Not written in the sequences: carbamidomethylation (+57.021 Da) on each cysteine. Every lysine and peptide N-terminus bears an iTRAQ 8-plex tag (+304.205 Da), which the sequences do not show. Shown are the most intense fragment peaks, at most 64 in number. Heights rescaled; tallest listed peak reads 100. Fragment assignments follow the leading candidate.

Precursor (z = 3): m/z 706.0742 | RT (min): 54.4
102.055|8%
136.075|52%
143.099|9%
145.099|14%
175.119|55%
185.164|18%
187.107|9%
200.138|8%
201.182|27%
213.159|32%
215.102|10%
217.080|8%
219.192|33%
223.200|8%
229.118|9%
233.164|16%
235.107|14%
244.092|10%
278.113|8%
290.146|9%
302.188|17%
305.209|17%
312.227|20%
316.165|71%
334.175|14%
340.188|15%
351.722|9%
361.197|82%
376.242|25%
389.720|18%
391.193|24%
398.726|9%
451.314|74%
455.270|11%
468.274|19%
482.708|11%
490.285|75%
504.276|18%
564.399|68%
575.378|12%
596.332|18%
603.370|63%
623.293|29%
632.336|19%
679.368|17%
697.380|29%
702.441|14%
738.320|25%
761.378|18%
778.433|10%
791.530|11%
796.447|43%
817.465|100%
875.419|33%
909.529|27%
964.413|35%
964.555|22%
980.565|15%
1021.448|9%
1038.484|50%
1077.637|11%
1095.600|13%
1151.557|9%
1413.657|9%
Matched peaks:
451.314 y1
564.399 y2
791.530 y4
468.274 b1
596.332 b2
697.380 b3
796.447 b4
909.529 b5
980.565 b6
1095.600 b7
679.368 b3-H2O
778.433 b4-H2O
102.055 E immonium
136.075 Y immonium
305.209 tag ion
Possible sequences:
  YQTVLADTENLLK 0.99
Modified residues: only the fixed ones
Elemental formula: C81[13C]14H158N22[15N]2O29
Intensity explained: 26%
Bonds covered: 10 of 12
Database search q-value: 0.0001
Protein: Putative ribosome-binding protein 1 isoform X4 (C7M84_002150, A0A3R7N799)
Location: 106-118
Species: Penaeus vannamei
Stretches of unproven order: T8-E9, N10-L11

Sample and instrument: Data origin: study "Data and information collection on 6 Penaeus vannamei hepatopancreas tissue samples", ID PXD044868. Organism(s): Penaeus vannamei. Experimental condition: material: hepatopancreas; treatment: white spot syndrome virus infection; time: 12 h post infection. Protease used: trypsin. The mass spectrometer was Q Exactive HF.